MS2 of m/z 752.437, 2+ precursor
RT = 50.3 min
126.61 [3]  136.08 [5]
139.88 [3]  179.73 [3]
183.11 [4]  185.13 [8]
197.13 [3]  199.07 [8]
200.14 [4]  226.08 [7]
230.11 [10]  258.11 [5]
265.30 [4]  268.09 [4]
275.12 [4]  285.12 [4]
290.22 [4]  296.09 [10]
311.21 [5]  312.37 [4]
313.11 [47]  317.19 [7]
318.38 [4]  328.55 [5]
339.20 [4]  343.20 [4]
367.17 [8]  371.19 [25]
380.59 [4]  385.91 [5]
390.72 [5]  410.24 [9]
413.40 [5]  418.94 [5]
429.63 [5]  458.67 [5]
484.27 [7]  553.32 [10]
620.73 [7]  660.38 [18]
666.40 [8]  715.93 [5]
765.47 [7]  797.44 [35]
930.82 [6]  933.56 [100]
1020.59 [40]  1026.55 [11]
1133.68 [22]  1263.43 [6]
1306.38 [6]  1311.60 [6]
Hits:
1. IAGELSPAVIHVAAR 99%
Mods: none
Chemical formula: C67H114N20O19
Protein's organism: Candidatus Thiodictyon
Measured neutral mass: 1502.859 Da
Residues whose order the peaks leave open: I1-A2, G3-E4, P7-A8, H11-V12, A13-R15
Labelled peaks: y9 at 933.56, y10 at 1020.59, b4 at 371.19, y11 at 1133.68, y5 at 553.32, b2 at 185.13, y6 at 666.40, y3 at 317.19, b5 at 484.27, y7 at 765.47, AGE internal at 258.11, a4 at 343.20

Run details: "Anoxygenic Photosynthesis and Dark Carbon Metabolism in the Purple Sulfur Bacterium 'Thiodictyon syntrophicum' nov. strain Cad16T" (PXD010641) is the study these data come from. The biological material was derived from Candidatus Thiodictyon syntrophicum str. Cad16. Sample conditions: strain: Cad16T; genome: GCA_002813775.1; material: cells from in situ dialysis bag culture; medium: autotrophic Pfennig's medium II; setting: Lake Cadagno chemocline, in situ. The sample was digested using trypsin. Acquisition: HCD on Q Exactive.